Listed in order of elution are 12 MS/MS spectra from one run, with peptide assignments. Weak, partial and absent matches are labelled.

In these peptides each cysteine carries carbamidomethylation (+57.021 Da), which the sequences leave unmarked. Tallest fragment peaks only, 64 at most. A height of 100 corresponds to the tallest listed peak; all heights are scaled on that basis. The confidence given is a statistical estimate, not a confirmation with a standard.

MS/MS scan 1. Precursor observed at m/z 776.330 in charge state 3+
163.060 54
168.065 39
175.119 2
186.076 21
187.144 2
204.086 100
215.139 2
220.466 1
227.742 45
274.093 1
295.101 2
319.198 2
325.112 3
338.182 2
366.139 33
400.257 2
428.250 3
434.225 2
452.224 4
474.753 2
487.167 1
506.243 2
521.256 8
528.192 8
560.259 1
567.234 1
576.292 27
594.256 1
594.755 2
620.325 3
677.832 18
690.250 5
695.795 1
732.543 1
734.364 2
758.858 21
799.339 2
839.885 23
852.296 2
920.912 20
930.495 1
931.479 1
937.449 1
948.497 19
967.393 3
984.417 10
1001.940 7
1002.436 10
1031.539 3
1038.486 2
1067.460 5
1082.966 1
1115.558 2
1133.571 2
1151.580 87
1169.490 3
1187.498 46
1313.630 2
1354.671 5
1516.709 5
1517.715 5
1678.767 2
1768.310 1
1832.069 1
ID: ITN[+1378.4757]VSDATK (90%)
Peaks accounted for: [(168.065, "HexNAc-2H2O"), (186.076, "HexNAc-H2O"), (187.144, "a2"), (204.086, "HexNAc"), (215.139, "b2"), (319.198, "y3"), (366.139, "HexHexNAc"), (400.257, "a4"), (428.250, "b4"), (434.225, "y4"), (452.224, "Y2+++"), (474.753, "Y0++"), (506.243, "Y3+++"), (521.256, "y5"), (528.192, "Hex2HexNAc"), (560.259, "Y4+++"), (576.292, "Y1++"), (620.325, "y6"), (677.832, "Y2++"), (734.364, "y7"), (758.858, "Y3++"), (839.885, "Y4++"), (920.912, "Y5++"), (948.497, "Y0"), (1151.580, "Y1"), (1516.709, "Y3"), (1517.715, "Y3 iso1"), (1678.767, "Y4")]

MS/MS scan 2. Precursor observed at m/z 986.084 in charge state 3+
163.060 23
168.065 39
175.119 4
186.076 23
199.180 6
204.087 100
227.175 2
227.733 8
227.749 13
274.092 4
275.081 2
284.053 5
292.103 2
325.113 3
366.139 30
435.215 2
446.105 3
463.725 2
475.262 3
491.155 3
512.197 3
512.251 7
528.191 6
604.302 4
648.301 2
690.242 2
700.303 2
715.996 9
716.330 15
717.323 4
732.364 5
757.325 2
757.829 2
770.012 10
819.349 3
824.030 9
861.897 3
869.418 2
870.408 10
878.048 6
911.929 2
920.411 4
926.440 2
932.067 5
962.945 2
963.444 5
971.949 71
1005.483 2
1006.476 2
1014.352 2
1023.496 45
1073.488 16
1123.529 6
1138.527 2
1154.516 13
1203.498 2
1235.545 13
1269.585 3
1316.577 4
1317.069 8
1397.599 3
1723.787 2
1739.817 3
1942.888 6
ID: IINCTDPGHQENSVR with an N-glycan of about 1216 Da, composition not settled (90%)
Peaks accounted for: [(168.065, "HexNAc-2H2O"), (175.119, "y1"), (186.076, "HexNAc-H2O"), (199.180, "a2"), (204.087, "HexNAc"), (227.175, "b2"), (275.081, "internal NC"), (366.139, "HexHexNAc"), (435.215, "y7++"), (463.725, "y8++"), (475.262, "y4"), (491.155, "internal NCTD"), (512.251, "y9++"), (528.191, "Hex2HexNAc"), (604.302, "y5"), (648.301, "Y1+++"), (700.303, "y12++"), (715.996, "Y2+++"), (716.330, "Y2+++ iso1"), (717.323, "b6"), (732.364, "y6"), (757.325, "y13++"), (757.829, "y13++ iso1"), (770.012, "Y3+++"), (824.030, "Y4+++"), (869.418, "y7"), (870.408, "Y0++"), (878.048, "Y5+++"), (926.440, "y8"), (971.949, "Y1++"), (1005.483, "y9-H2O"), (1006.476, "y9-NH3"), (1023.496, "y9"), (1073.488, "Y2++"), (1138.527, "y10"), (1154.516, "Y3++"), (1235.545, "Y4++"), (1316.577, "Y5++"), (1317.069, "Y5++ iso1"), (1739.817, "Y0"), (1942.888, "Y1")]

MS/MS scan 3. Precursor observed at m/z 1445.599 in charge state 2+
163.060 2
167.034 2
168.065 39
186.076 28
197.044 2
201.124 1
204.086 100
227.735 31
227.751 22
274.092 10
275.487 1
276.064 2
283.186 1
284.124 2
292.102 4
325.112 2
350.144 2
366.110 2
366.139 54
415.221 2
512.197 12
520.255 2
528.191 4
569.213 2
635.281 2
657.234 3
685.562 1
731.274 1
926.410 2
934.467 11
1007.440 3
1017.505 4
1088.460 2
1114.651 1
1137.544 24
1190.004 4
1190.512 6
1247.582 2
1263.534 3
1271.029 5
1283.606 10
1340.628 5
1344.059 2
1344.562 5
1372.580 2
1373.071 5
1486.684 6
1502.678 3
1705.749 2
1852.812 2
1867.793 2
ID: LSVDCVNK carrying about 1956 Da of N-glycan of unsettled composition (90%)
Peaks accounted for: [(168.065, "HexNAc-2H2O"), (186.076, "HexNAc-H2O"), (201.124, "b2"), (204.086, "HexNAc"), (276.064, "internal DC"), (366.139, "HexHexNAc"), (415.221, "b4"), (512.197, "HexHexNAcFuc"), (520.255, "y4"), (528.191, "Hex2HexNAc"), (635.281, "y5"), (934.467, "Y0"), (1137.544, "Y1"), (1283.606, "Y1+Fuc"), (1340.628, "Y2"), (1486.684, "Y2+Fuc"), (1502.678, "Y3")]

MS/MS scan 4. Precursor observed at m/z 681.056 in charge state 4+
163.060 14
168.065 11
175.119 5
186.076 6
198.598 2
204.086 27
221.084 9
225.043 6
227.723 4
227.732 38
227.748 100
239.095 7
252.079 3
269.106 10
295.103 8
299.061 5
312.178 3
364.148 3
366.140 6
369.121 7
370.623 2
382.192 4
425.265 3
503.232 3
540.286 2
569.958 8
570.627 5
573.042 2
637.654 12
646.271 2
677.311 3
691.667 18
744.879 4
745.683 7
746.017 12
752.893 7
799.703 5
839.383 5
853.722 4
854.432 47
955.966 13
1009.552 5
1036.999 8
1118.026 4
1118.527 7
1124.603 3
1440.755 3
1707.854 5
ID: MHLN[+1216.4229]GSNVQVLHR (90%)
Peaks accounted for: [(168.065, "HexNAc-2H2O"), (175.119, "y1"), (186.076, "HexNAc-H2O"), (204.086, "HexNAc"), (269.106, "b2"), (312.178, "y2"), (366.140, "HexHexNAc"), (382.192, "b3"), (425.265, "y3"), (569.958, "Y1+++"), (637.654, "Y2+++"), (691.667, "Y3+++"), (745.683, "Y4+++"), (746.017, "Y4+++ iso1"), (752.893, "Y0++"), (799.703, "Y5+++"), (854.432, "Y1++"), (955.966, "Y2++"), (1009.552, "y9"), (1036.999, "Y3++"), (1118.026, "Y4++"), (1118.527, "Y4++ iso1"), (1707.854, "Y1")]

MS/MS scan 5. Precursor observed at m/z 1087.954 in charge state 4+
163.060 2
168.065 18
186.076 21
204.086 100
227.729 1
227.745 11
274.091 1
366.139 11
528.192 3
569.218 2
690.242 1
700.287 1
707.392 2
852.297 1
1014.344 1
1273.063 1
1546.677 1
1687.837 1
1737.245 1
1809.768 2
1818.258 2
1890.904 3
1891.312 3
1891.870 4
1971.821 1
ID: no confident match

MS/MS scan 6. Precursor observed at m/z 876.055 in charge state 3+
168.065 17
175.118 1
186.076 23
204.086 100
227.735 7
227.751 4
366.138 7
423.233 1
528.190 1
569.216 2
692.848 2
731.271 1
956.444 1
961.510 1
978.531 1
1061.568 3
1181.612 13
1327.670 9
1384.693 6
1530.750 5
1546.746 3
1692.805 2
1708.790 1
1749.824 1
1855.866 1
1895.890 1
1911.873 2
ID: NN[+1647.6132]ITIFTR (90%)
Peaks accounted for: [(168.065, "HexNAc-2H2O"), (175.118, "y1"), (186.076, "HexNAc-H2O"), (204.086, "HexNAc"), (366.138, "HexHexNAc"), (423.233, "y3"), (528.190, "Hex2HexNAc"), (692.848, "Y2++"), (978.531, "Y0"), (1181.612, "Y1"), (1327.670, "Y1+Fuc"), (1384.693, "Y2"), (1530.750, "Y2+Fuc"), (1546.746, "Y3"), (1708.790, "Y4")]

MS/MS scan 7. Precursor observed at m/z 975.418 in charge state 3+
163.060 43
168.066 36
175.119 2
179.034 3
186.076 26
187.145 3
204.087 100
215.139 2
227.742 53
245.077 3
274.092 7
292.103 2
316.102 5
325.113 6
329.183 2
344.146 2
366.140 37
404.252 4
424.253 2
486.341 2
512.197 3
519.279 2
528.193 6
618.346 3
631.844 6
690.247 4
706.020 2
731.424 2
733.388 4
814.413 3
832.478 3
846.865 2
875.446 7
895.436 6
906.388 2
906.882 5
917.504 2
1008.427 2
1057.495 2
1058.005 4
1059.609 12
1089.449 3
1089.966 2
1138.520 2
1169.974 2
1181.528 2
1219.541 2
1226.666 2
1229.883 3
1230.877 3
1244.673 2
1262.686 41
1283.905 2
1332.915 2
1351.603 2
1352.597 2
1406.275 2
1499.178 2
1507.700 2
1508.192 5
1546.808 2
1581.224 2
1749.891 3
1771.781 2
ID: NLTIVDSGLK, glycosylated (about 1865 Da of glycan, composition uncertain) (90%)
Peaks accounted for: [(168.066, "HexNAc-2H2O"), (186.076, "HexNAc-H2O"), (187.145, "internal LT-CO"), (204.087, "HexNAc"), (215.139, "internal LT"), (329.183, "b3"), (366.140, "HexHexNAc"), (404.252, "y4"), (424.253, "b4-H2O"), (519.279, "y5"), (528.193, "Hex2HexNAc"), (618.346, "y6"), (631.844, "Y1++"), (731.424, "y7"), (733.388, "Y2++"), (814.413, "Y3++"), (832.478, "y8"), (895.436, "Y4++"), (1059.609, "Y0"), (1262.686, "Y1")]

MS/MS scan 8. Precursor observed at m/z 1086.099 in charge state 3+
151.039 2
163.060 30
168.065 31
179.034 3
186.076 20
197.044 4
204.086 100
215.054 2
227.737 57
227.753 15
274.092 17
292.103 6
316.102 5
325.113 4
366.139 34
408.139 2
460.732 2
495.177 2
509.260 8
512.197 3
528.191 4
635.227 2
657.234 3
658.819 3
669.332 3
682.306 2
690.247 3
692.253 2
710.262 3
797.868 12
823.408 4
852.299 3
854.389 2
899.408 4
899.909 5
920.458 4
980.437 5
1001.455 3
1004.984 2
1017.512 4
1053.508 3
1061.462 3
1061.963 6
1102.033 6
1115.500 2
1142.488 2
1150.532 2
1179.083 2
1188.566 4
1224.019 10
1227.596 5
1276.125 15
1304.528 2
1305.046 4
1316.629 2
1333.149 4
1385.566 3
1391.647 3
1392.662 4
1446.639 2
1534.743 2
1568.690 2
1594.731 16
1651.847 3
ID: YLNFTASEMTSK, glycosylated (about 1865 Da of glycan, composition uncertain) (90%)
Peaks accounted for: [(168.065, "HexNAc-2H2O"), (186.076, "HexNAc-H2O"), (204.086, "HexNAc"), (366.139, "HexHexNAc"), (528.191, "Hex2HexNAc"), (682.306, "y6"), (797.868, "Y1++"), (854.389, "y8"), (899.408, "Y2++"), (899.909, "Y2++ iso1"), (980.437, "Y3++"), (1001.455, "y9"), (1061.462, "Y4++"), (1061.963, "Y4++ iso1"), (1115.500, "y10"), (1142.488, "Y5++"), (1391.647, "Y0"), (1392.662, "Y0 iso1"), (1594.731, "Y1")]

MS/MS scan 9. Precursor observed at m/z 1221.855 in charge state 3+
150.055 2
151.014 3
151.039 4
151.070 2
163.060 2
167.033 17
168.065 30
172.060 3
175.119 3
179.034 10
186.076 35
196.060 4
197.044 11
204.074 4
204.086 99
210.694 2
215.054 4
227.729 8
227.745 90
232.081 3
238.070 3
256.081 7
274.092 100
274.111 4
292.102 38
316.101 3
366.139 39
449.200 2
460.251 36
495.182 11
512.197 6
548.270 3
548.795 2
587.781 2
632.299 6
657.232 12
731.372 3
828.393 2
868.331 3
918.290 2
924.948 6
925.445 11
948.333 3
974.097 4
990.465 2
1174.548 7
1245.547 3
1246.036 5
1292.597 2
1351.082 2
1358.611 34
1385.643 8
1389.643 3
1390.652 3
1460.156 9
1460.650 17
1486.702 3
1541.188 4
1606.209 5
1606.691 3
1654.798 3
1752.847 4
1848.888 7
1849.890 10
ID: GVEYVCCPPPATPNPSGMAVGDPSTR and O-linked sugar of composition HexNAc1Hex1NeuAc2 (+947.323 Da), position not fixed by the fragments (90%)
Peaks accounted for: [(168.065, "HexNAc-2H2O"), (175.119, "y1"), (186.076, "HexNAc-H2O"), (204.086, "HexNAc"), (274.092, "NeuAc-H2O"), (292.102, "NeuAc"), (366.139, "HexHexNAc"), (449.200, "b4"), (460.251, "y4"), (548.270, "b5"), (587.781, "y12++"), (632.299, "y6"), (657.232, "HexHexNAcNeuAc"), (731.372, "y7"), (868.331, "b7"), (924.948, "y19++"), (925.445, "y19++ iso1"), (990.465, "y10"), (1174.548, "y12"), (1358.611, "Y0++"), (1385.643, "y14"), (1460.156, "Y1++"), (1460.650, "Y1++ iso1"), (1486.702, "y15"), (1848.888, "y19"), (1849.890, "y19 iso1")]

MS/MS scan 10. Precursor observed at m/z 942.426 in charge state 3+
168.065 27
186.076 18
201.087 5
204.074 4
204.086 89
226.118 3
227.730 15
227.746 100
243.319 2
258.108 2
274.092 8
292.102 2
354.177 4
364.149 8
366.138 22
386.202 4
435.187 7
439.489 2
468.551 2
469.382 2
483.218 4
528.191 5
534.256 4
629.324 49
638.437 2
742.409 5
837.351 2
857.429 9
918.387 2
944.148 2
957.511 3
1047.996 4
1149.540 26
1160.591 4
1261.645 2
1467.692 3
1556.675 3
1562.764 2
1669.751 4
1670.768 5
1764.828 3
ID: AEYAVANDTGFVDIPQQEK with an N-glycan of about 730 Da, composition not settled (90%)
Peaks accounted for: [(168.065, "HexNAc-2H2O"), (186.076, "HexNAc-H2O"), (201.087, "b2"), (204.086, "HexNAc"), (226.118, "internal PQ"), (258.108, "internal QE"), (354.177, "internal PQQ"), (364.149, "b3"), (366.138, "HexHexNAc"), (386.202, "y3-H2O"), (435.187, "b4"), (483.218, "internal PQQE"), (528.191, "Hex2HexNAc"), (534.256, "b5"), (629.324, "y5"), (742.409, "y6"), (857.429, "y7"), (918.387, "b9-NH3"), (1047.996, "Y0++"), (1149.540, "Y1++"), (1160.591, "y10"), (1261.645, "y11")]

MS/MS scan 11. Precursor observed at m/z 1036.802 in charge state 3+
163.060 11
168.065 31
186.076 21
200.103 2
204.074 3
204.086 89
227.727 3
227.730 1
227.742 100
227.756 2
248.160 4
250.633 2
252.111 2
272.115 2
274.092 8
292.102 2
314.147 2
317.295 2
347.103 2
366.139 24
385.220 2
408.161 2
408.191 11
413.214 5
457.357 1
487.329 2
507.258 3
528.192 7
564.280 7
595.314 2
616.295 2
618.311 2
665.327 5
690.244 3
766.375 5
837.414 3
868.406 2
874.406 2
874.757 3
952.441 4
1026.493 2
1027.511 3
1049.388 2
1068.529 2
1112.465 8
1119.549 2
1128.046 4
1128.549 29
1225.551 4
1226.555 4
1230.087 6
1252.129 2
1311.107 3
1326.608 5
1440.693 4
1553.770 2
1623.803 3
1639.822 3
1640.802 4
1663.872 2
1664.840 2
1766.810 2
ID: none found

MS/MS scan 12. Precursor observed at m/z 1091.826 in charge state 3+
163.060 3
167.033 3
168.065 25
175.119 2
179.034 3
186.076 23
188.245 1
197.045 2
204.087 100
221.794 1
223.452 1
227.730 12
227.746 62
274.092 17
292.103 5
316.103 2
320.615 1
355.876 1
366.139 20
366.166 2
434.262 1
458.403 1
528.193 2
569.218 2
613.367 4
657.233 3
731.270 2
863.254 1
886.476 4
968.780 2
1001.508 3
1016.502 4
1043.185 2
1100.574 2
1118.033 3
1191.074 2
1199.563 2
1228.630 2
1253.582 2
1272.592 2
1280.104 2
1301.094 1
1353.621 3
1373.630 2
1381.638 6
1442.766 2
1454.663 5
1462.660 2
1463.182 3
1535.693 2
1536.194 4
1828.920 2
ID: SGGNATLQVDSWPVIER plus an N-glycan near 1445 Da; its composition is open (90%)
Peaks accounted for: [(168.065, "HexNAc-2H2O"), (175.119, "y1"), (186.076, "HexNAc-H2O"), (204.087, "HexNAc"), (366.139, "HexHexNAc"), (528.193, "Hex2HexNAc"), (613.367, "y5"), (886.476, "y7"), (1001.508, "y8"), (1016.502, "Y1++"), (1100.574, "y9"), (1118.033, "Y2++"), (1191.074, "Y2+Fuc++"), (1228.630, "y10"), (1280.104, "Y4++"), (1442.766, "y12"), (1828.920, "Y0")]

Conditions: Enzyme: trypsin. Fragmentation mode: HCD.